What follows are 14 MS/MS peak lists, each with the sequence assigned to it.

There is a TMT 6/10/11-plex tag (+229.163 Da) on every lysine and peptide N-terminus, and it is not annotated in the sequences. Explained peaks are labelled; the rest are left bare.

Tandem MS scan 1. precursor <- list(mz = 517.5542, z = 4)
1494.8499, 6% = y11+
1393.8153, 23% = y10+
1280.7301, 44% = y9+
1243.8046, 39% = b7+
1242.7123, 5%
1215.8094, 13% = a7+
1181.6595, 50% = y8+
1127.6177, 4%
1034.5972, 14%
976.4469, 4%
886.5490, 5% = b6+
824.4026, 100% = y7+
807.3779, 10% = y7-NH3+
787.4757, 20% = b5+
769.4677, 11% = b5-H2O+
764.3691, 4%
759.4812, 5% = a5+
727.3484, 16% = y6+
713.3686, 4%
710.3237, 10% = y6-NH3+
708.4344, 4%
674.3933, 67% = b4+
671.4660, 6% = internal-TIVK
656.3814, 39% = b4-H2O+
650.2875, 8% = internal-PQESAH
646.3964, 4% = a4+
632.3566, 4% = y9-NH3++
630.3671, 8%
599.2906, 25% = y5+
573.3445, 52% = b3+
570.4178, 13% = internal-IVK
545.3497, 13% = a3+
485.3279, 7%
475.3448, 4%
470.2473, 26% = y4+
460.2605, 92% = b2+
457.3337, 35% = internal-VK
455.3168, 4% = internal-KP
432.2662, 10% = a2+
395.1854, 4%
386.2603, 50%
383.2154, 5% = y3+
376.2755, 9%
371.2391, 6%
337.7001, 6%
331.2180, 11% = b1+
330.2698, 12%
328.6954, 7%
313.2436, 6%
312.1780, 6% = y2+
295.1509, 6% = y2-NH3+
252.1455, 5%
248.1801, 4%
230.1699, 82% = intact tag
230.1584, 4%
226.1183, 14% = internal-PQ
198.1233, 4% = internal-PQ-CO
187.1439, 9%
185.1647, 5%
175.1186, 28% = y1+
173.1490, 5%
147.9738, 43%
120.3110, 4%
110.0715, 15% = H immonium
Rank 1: TEITIVKPQESAHR
Certainty: very high, 99%
Next best: none close

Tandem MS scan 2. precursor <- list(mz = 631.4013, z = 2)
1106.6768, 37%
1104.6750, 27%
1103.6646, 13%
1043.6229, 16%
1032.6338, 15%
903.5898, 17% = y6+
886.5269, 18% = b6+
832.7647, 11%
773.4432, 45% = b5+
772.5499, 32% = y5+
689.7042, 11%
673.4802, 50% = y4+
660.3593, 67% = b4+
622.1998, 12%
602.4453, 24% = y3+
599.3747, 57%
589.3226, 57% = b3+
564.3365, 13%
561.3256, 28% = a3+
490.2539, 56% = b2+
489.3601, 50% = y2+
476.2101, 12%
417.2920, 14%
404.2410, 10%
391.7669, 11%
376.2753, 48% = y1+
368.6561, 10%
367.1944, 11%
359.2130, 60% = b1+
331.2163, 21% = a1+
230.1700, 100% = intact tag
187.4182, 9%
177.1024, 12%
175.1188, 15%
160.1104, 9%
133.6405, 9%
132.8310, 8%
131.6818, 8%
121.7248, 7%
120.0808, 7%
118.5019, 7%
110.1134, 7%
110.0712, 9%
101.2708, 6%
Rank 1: EMVALLK
Certainty: very high, 99%
Next best: none close

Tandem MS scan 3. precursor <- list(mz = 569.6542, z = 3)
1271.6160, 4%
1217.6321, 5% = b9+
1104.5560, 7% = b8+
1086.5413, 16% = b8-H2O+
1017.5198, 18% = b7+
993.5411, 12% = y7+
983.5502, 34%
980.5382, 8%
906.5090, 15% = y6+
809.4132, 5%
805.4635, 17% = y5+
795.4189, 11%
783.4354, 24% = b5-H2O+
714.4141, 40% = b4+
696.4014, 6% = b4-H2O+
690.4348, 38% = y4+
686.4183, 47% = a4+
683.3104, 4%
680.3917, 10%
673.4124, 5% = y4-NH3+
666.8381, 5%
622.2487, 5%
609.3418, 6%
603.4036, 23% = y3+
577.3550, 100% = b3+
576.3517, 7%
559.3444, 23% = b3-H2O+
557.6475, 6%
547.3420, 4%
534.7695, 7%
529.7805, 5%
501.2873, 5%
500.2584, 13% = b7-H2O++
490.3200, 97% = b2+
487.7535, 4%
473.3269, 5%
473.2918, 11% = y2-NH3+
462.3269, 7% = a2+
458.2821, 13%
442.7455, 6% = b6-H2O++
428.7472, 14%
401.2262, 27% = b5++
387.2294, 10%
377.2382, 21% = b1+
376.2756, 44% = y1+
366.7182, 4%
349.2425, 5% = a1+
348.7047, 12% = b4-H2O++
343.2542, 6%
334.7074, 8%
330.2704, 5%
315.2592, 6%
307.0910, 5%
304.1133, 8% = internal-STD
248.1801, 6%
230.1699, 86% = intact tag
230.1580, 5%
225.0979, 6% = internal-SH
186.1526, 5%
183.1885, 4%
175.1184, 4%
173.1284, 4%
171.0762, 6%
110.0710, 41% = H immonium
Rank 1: FLSHSTDSLNK
Certainty: very high, 99%
Next best: none close

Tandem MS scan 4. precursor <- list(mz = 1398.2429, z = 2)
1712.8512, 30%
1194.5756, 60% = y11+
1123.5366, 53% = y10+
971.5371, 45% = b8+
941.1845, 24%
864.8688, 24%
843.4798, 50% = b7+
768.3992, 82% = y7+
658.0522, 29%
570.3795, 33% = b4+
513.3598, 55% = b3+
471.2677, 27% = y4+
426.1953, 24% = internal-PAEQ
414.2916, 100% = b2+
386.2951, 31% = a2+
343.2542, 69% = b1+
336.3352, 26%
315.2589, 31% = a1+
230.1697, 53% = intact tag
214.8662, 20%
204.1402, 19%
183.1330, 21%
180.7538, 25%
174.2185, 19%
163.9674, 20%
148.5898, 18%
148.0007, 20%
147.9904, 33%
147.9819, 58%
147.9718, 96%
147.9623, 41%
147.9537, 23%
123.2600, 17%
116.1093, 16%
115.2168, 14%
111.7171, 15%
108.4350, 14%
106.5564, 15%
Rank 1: LAVGGTDQLLSAFVAPEEPAEQPAR
Certainty: high, 90%
Next best: none close

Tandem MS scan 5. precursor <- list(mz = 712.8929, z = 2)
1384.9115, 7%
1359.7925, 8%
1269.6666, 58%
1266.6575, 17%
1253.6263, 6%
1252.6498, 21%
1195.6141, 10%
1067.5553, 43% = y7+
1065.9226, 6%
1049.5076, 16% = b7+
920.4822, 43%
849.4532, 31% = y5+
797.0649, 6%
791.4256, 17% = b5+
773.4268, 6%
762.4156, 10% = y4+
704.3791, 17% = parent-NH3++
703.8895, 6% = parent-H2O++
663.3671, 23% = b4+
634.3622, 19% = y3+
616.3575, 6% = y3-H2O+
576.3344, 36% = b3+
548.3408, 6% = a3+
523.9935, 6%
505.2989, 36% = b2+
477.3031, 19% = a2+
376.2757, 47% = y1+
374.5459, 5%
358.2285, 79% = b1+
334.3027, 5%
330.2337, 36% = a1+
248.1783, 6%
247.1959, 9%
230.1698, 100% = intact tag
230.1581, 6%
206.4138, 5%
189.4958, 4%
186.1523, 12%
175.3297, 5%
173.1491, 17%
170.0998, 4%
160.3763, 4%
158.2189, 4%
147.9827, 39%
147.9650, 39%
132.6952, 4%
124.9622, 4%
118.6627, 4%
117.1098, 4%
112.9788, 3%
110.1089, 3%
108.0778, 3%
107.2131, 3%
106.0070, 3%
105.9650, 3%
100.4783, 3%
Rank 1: QFASQEEK
Certainty: very high, 99%
Next best: none close

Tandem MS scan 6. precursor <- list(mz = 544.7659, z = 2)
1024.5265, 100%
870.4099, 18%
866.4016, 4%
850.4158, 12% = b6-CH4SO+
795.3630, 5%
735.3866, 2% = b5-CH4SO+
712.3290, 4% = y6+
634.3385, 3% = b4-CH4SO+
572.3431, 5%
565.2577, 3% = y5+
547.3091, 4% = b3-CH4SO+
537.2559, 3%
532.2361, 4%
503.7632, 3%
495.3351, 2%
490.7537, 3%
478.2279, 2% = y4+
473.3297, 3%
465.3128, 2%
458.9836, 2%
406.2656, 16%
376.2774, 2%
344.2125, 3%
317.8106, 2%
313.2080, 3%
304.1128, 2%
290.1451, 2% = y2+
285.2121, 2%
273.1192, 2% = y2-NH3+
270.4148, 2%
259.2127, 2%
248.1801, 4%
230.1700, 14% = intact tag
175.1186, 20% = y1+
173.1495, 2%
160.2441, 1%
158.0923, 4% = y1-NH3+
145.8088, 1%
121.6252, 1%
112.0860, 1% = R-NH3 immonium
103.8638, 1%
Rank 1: M(ox)FSSTDR
Certainty: high, 90%
Next best: none close

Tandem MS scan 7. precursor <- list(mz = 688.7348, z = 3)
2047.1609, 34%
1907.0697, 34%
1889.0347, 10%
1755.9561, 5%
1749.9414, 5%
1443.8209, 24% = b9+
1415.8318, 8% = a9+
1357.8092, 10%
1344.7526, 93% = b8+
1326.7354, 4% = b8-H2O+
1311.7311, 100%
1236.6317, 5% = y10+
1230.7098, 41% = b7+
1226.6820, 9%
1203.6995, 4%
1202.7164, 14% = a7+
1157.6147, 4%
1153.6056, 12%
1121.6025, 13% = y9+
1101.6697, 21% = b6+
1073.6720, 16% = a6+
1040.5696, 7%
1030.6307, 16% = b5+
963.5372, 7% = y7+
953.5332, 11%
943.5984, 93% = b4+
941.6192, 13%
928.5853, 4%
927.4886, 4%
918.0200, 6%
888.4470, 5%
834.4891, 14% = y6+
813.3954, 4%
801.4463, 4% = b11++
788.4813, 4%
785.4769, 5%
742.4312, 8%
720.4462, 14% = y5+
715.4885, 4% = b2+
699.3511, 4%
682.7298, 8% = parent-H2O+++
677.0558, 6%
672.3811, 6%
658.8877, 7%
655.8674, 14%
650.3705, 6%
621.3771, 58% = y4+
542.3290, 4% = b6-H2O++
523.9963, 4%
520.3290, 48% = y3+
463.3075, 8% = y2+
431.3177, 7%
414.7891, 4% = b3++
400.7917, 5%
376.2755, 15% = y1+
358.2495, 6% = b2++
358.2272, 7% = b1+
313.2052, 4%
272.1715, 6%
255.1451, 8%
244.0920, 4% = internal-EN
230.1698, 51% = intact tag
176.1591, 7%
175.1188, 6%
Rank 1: QKLDSAENVTGSK
Certainty: very high, 99%
Next best: none close

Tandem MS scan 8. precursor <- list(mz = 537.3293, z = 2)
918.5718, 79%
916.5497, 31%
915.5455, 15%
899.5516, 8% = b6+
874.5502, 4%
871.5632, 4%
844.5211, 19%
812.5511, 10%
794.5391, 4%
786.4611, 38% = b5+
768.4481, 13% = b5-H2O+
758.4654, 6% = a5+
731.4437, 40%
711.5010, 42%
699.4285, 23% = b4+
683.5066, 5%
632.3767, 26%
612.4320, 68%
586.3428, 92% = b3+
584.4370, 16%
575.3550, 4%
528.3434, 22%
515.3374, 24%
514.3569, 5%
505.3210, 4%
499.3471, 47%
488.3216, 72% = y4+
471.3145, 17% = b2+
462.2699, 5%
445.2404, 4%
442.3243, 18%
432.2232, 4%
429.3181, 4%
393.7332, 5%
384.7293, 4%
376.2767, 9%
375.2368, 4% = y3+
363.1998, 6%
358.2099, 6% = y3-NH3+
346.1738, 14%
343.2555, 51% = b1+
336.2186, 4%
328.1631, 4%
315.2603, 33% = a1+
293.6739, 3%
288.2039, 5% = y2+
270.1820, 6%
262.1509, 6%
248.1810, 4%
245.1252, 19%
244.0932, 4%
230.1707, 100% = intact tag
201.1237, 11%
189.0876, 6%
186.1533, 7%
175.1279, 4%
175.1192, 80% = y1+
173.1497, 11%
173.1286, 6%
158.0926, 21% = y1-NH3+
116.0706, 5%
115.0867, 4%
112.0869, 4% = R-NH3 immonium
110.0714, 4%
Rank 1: LQDISLR
Certainty: high, 95%
Next best: none close

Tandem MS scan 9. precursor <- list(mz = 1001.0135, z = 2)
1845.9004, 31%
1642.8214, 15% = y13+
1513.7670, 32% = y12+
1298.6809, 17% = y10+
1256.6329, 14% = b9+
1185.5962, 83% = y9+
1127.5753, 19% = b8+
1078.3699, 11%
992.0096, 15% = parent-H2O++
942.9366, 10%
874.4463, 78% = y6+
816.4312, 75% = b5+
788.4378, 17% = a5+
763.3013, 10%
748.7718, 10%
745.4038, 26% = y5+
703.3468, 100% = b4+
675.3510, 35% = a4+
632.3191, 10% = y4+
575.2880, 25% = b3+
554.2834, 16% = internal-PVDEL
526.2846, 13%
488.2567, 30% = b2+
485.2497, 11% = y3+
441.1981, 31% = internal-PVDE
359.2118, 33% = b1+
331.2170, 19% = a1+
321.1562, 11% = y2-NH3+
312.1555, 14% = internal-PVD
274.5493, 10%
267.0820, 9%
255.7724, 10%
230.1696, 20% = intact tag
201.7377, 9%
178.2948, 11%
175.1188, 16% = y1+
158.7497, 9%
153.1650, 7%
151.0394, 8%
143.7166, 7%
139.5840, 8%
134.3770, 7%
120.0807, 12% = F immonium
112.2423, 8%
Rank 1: EESQIPVDELFFYR
Certainty: very high, 99%
Next best: none close

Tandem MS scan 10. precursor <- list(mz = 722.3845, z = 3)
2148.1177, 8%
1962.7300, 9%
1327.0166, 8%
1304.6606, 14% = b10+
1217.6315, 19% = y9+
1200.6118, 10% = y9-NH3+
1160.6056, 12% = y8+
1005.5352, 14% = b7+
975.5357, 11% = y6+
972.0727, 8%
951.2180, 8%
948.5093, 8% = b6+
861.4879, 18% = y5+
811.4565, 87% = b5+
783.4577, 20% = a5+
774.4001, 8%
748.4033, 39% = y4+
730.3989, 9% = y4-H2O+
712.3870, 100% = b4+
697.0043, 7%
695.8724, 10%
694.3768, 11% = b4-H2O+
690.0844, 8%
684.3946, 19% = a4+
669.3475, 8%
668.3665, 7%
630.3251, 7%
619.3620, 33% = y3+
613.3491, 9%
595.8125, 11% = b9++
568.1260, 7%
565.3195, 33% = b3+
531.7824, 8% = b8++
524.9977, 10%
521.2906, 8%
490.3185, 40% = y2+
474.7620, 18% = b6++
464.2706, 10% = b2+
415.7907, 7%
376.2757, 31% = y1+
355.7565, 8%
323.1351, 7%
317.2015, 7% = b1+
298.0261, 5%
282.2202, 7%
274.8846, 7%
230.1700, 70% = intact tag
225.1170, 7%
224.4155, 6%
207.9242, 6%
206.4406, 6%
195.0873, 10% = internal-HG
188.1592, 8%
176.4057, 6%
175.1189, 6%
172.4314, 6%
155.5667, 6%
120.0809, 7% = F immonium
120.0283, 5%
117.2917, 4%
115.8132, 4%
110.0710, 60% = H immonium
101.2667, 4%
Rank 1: SFTFVHGGQNLEENK
Certainty: very high, 99%
Next best: none close

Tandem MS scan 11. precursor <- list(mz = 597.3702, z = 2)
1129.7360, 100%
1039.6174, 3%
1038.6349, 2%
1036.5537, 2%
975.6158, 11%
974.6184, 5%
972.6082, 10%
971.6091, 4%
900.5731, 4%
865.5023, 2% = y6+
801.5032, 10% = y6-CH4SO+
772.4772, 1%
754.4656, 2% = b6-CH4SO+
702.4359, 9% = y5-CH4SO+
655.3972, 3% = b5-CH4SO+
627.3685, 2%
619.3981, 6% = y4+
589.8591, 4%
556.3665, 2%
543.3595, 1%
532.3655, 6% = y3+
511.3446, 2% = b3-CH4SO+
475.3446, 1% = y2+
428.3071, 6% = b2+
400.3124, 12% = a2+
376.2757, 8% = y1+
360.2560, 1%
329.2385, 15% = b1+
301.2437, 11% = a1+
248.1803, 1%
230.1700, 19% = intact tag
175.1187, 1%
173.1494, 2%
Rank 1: VVM(ox)SGVK
Certainty: very high, 99%
Next best: none close

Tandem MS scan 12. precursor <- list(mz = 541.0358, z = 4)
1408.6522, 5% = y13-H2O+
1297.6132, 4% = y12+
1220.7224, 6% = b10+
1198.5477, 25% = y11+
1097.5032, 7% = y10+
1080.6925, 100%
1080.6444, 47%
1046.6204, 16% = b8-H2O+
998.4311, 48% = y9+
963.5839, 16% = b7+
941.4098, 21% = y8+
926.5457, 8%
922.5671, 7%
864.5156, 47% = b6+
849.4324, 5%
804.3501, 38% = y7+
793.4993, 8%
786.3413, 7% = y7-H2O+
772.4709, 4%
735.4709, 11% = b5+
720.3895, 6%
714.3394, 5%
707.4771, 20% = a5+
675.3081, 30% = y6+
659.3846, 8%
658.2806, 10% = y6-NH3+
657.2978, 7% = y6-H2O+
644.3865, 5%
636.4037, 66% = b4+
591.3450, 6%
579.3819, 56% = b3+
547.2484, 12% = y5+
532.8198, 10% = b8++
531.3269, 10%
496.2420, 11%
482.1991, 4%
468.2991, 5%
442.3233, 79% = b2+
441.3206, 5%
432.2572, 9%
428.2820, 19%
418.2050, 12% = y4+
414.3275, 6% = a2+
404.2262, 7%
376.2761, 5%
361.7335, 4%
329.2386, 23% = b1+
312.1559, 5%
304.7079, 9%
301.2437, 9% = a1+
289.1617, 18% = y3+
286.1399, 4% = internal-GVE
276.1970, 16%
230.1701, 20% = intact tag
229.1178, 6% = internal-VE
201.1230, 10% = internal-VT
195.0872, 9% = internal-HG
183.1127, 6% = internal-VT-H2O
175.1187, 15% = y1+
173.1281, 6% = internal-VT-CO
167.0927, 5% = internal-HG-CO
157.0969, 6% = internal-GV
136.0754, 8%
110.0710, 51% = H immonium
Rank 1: VLHGVEVTVGHEQEEGGR
Certainty: very high, 99%
Next best: none close

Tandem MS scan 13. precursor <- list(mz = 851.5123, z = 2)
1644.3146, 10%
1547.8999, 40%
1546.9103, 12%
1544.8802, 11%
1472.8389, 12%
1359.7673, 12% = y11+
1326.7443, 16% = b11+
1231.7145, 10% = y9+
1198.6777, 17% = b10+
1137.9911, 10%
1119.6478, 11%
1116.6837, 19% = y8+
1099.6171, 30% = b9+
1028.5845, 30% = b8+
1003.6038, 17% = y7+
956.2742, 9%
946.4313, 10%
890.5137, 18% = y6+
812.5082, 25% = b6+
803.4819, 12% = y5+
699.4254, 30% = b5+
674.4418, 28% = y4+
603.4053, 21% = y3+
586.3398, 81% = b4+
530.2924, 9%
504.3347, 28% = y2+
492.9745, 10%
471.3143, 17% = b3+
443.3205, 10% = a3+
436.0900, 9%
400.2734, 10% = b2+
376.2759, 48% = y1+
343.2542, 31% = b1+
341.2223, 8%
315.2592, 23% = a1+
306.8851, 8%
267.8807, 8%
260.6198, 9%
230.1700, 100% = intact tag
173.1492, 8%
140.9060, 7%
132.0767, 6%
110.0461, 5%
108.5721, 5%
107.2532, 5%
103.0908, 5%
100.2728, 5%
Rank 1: LGADLLSEAVQK
Certainty: very high, 99%
Next best: none close

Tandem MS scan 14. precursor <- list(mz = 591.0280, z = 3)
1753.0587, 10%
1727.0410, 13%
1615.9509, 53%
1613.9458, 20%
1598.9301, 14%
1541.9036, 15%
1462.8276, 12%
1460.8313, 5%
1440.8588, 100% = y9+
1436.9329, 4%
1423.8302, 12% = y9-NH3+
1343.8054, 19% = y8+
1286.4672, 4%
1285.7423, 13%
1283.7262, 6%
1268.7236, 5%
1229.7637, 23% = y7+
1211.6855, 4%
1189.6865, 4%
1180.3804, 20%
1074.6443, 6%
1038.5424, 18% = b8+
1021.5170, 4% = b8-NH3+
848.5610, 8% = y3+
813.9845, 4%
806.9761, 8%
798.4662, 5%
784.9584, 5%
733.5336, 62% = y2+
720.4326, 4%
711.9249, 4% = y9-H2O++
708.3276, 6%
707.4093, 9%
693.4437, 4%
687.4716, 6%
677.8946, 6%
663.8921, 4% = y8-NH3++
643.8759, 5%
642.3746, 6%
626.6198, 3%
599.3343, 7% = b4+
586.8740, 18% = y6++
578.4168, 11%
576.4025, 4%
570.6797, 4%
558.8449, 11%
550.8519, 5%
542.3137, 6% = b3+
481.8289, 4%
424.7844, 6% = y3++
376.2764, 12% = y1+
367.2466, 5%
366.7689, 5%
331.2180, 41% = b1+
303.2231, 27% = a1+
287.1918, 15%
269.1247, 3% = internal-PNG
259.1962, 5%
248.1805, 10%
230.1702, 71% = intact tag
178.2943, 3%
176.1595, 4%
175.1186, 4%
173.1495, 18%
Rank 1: TPNGPNIDKK
Certainty: very high, 99%
Next best: none close

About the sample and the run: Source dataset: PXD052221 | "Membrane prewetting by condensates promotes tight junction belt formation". Derived from Canis lupus familiaris. Proteins were digested with trypsin. Instrument = Orbitrap Fusion Lumos.